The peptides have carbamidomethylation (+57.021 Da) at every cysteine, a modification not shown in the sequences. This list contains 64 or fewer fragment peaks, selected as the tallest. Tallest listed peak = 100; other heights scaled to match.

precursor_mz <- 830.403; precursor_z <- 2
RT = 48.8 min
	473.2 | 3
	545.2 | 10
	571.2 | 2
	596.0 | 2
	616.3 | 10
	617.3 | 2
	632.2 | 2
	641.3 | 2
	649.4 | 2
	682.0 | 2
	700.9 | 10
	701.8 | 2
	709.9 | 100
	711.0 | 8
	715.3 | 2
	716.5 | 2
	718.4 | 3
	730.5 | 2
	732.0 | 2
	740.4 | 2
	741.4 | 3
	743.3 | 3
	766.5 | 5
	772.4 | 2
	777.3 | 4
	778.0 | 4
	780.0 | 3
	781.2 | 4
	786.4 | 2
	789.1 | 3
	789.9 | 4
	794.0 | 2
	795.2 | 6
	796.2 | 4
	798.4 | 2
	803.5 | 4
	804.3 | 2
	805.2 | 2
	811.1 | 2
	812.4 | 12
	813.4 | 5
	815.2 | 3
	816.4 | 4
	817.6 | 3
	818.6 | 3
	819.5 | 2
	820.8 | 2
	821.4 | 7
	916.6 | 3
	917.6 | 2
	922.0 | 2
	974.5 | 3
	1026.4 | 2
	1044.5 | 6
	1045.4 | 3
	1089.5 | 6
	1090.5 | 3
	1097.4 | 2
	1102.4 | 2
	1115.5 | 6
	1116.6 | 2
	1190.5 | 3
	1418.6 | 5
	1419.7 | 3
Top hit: GAIPMTN(+0.98)GTSIAPSEGR (0.99)
Chemical formula: C68H114N20O26S; Calculated monoisotopic mass: 1658.7934 Da; Backbone bonds with an ion: 8 of 16; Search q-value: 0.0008
Labelled peaks:
	473.2 | 3 = ?
	545.2 | 10 = y5
	571.2 | 2 = b6
	596.0 | 2 = ?
	616.3 | 10 = y6
	617.3 | 2 = y6 isotope
	632.2 | 2 = ?
	641.3 | 2 = ?
	649.4 | 2 = ?
	682.0 | 2 = ?
	700.9 | 10 = y14-H2O(2+)
	701.8 | 2 = ?
	709.9 | 100 = y14(2+)
	711.0 | 8 = ?
	715.3 | 2 = ?
	716.5 | 2 = ?
	718.4 | 3 = ?
	730.5 | 2 = ?
	732.0 | 2 = ?
	740.4 | 2 = ?
	741.4 | 3 = ?
	743.3 | 3 = b8
	766.5 | 5 = y15(2+)
	772.4 | 2 = ?
	777.3 | 4 = ?
	778.0 | 4 = ?
	780.0 | 3 = ?
	781.2 | 4 = ?
	786.4 | 2 = ?
	789.1 | 3 = ?
	789.9 | 4 = ?
	794.0 | 2 = ?
	795.2 | 6 = ?
	796.2 | 4 = ?
	798.4 | 2 = y8-H2O
	803.5 | 4 = ?
	804.3 | 2 = ?
	805.2 | 2 = ?
	811.1 | 2 = ?
	812.4 | 12 = ?
	813.4 | 5 = ?
	815.2 | 3 = ?
	816.4 | 4 = ?
	817.6 | 3 = ?
	818.6 | 3 = ?
	819.5 | 2 = ?
	820.8 | 2 = ?
	821.4 | 7 = precursor-H2O(2+)
	916.6 | 3 = ?
	917.6 | 2 = ?
	922.0 | 2 = ?
	974.5 | 3 = y10
	1026.4 | 2 = b11-H2O
	1044.5 | 6 = b11
	1045.4 | 3 = b11 isotope
	1089.5 | 6 = y11
	1090.5 | 3 = y11 isotope
	1097.4 | 2 = b12-H2O
	1102.4 | 2 = ?
	1115.5 | 6 = b12
	1116.6 | 2 = b12 isotope
	1190.5 | 3 = y12
	1418.6 | 5 = y14
	1419.7 | 3 = y14 isotope

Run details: The peptides result from digestion with trypsin. The experiment used CID for fragmentation. Expect fragment mass errors of up to 0.5 m/z.